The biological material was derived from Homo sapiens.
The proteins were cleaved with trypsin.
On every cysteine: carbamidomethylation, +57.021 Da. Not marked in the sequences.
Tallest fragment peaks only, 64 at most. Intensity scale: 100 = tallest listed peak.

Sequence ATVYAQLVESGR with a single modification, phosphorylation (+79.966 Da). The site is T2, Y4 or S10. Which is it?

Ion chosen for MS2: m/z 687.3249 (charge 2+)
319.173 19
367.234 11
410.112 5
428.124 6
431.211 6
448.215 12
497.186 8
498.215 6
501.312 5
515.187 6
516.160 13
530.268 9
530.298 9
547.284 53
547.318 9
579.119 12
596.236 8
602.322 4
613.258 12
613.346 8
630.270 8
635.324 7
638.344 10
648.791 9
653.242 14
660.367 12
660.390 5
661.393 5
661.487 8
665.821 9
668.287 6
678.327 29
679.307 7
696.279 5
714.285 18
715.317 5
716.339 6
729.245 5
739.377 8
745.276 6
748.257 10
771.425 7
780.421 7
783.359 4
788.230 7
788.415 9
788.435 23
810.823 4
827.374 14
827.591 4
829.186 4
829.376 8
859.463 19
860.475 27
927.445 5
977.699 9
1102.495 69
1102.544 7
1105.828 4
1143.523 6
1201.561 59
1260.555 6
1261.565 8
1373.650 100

Take y9 at 1102.495 and y10 at 1201.561: this evidence fits Y4 and not T2. y3 at 319.173, y5 at 547.284 and y7 at 788.435 will fit Y4 but will not fit S10. Position of the modification: Y4. Written out: ATVY(ph)AQLVESGR.

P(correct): 99%
Fragment annotation: prec at 1373.650; y9 at 1102.495; y10 at 1201.561; y5 at 547.284; prec-H2O++ at 678.327; y7 at 788.435; y3 at 319.173; y8 at 859.463; b6 at 714.285; b7 at 827.374; y6 at 660.367; y4 at 448.215; prec-H3PO4++ at 638.344; b4-H2O at 497.186; b4 at 515.187; b6-H2O at 696.279